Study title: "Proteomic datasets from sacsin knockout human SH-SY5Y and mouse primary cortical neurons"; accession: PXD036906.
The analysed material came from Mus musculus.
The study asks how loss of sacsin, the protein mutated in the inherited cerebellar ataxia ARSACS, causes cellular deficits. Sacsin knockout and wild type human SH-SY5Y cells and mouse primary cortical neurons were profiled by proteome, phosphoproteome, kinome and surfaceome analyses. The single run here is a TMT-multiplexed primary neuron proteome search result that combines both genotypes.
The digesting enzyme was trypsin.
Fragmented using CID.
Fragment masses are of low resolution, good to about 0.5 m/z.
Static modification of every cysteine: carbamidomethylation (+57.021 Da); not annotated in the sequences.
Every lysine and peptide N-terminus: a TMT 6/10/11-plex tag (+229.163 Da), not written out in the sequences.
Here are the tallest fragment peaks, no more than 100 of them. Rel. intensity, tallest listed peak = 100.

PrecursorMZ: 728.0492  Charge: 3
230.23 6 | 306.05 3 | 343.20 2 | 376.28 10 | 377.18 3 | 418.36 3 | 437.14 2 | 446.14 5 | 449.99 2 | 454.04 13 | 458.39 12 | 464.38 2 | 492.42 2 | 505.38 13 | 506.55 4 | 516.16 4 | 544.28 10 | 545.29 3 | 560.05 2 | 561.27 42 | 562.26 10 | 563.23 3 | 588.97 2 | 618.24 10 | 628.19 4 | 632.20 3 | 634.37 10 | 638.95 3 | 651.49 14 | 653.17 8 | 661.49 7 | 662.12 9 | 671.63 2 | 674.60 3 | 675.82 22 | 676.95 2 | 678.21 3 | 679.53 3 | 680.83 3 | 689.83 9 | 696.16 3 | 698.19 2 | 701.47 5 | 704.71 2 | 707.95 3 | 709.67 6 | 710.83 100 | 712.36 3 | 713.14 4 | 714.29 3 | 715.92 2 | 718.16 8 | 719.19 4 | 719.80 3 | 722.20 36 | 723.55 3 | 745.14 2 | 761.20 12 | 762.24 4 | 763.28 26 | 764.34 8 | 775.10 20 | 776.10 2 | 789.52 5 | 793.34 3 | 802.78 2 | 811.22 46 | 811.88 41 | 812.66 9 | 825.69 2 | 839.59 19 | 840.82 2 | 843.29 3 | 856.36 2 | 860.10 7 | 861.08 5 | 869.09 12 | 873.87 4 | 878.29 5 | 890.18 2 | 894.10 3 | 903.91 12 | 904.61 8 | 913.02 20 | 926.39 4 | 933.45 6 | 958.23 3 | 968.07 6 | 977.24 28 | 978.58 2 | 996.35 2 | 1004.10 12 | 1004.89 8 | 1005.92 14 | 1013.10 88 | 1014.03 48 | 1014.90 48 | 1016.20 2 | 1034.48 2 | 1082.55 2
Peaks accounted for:
* 376.28 = y1
* 505.38 = y2
* 634.37 = y3
* 763.28 = y4
* 878.29 = y5
* 618.24 = y6++
* 662.12 = y7++
* 811.22 = y10++
* 869.09 = y11++
* 446.14 = b2
* 561.27 = b3
* 632.20 = b4
* 761.20 = b5
* 710.83 = b9++
* 775.10 = b10++
* 839.59 = b11++
* 903.91 = b12++
* 653.17 = b8++ or y7-H2O++
* 722.20 = precursor-H2O+++
* 377.18 = y1 isotope
* 506.55 = y2 isotope
* 562.26 = b3 isotope
* 762.24 = b5 isotope
* 764.34 = y4 isotope
Match: SEDAEVSKDEEEK
Est. probability: 0.99
Other contenders: none close
PTMs: only the fixed ones | Formula: C83[13C]12H155N18[15N]3O36 | Theoretical neutral mass: 2181.1257 Da | Precursor mass error: +0.0 ppm | Share of listed intensity explained: 42% | Bonds covered: 11 of 12 | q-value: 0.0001 | Species: Mus musculus | Residues whose order the peaks leave open: S1-E2